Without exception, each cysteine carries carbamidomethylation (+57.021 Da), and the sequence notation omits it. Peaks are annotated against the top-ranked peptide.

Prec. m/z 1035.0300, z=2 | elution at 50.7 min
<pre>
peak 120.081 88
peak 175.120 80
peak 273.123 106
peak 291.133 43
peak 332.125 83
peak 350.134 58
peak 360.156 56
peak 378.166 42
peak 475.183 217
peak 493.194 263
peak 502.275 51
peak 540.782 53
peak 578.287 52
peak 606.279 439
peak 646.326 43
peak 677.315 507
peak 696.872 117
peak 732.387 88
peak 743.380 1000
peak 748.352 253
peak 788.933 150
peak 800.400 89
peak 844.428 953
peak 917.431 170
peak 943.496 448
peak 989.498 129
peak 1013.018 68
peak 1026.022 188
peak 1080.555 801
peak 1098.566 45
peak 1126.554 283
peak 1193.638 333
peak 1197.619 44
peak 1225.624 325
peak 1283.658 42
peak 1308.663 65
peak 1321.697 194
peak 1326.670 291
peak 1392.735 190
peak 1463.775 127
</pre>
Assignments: 743.380 y_7 | 844.428 y_8 | 1080.555 y_10 | 677.315 b_6 | 943.496 y_9 | 606.279 b_5 | 1193.638 y_11 | 1225.624 b_11 | 1326.670 b_12 | 1126.554 b_10 | 493.194 b_4 | 748.352 b_7 | 475.183 b_4-H2O | 1321.697 y_12 | 1392.735 y_13 | 1026.022 p-H2O(2+) | 788.933 y_15(2+) | 989.498 b_9 | 1463.775 y_14 | 696.872 y_13(2+) | 273.123 b_2-H2O | 120.081 imm. F | 732.387 y_14(2+) | 332.125 internal FSD-H2O | 175.120 y_1 | 1308.663 b_12-H2O | 350.134 internal FSD | 360.156 b_3-H2O | 540.782 y_10(2+) | 578.287 a_5 | 502.275 y_4 | 1098.566 a_10 | 291.133 b_2 | 646.326 y_6 | 378.166 b_3
Ranking:
- [Acetyl]-TFSDLAAQLHVTPGSAQQR, firm, 99%
PTMs: acetylation on the N-terminus; Chemical formula: C89H141N27O30; Calculated monoisotopic mass: 2068.0338 Da; Explained intensity: 95%; Source protein: Bcl-2-like protein 2 (BCL2L2, Q92843); Order not fixed by the main ion series: T1-F2, G14-S15, A16-Q18

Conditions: Sample from Homo sapiens. Digestion protease: trypsin. Fragmentation: HCD.